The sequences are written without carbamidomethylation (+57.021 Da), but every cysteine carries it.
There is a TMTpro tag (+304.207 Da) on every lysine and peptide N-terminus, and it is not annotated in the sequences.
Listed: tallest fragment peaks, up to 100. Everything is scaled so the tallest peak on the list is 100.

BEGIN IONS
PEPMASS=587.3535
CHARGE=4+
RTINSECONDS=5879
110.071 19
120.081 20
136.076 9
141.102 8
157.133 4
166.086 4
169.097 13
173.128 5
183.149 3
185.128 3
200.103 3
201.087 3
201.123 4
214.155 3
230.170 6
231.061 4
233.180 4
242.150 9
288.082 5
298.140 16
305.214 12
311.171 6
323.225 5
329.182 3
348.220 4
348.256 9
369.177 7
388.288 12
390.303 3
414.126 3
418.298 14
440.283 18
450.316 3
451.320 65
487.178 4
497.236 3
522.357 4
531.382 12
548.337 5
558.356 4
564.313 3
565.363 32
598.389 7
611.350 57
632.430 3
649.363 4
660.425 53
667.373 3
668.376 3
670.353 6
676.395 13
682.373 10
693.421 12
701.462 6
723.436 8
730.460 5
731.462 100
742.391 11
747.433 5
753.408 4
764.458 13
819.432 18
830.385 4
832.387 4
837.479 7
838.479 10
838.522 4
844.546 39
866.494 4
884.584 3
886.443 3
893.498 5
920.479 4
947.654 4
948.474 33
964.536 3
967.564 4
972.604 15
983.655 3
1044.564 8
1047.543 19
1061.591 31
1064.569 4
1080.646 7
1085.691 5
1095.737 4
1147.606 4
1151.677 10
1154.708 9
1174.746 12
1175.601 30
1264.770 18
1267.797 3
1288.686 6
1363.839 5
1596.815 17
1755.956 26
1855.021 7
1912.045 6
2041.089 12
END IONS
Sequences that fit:
- LLEALQLSLPAEAQNK: 99%
Modifications: only the fixed ones
Calculated mass: 2345.3815 Da
Mass error: +1.4 ppm
Share of listed intensity explained: 49%
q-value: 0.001
Measured neutral mass: 2345.385 Da
Assignments: internal PA-CO (141.102); internal AL-CO (157.133); internal PA (169.097); internal LS-CO (173.128); internal AL (185.128); internal AQ (200.103); internal EA (201.087); internal LS (201.123); internal LQ-CO (214.155); internal LQ (242.150); internal PAE (298.140); cleaved tag (305.214); internal QLS-H2O (311.171); internal QLS (329.182); internal PAEA (369.177); a1 (390.303); b1 (418.298); y1 (451.320); internal PAEAQ (497.236); b2 (531.382); y2-NH3 (548.337); y2 (565.363); a3 (632.430); b3 (660.425); y3-NH3 (676.395); y3 (693.421); b4 (731.462); y4-NH3 (747.433); y4 (764.458); b5 (844.546); y5 (893.498); y6 (964.536); b6 (972.604); y7-NH3 (1044.564); y7 (1061.591); b7 (1085.691); b8-H2O (1154.708); b9-H2O (1267.797)

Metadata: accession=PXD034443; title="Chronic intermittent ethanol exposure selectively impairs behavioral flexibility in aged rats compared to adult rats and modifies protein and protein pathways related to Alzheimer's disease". Origin (species): Rattus norvegicus. Recorded for this sample: material: hippocampus; time: aged (70 weeks old at start); tmt mix: ethanol gavage and water gavage rats; fraction: 5. The digestion used trypsin. The data come from Q Exactive HF.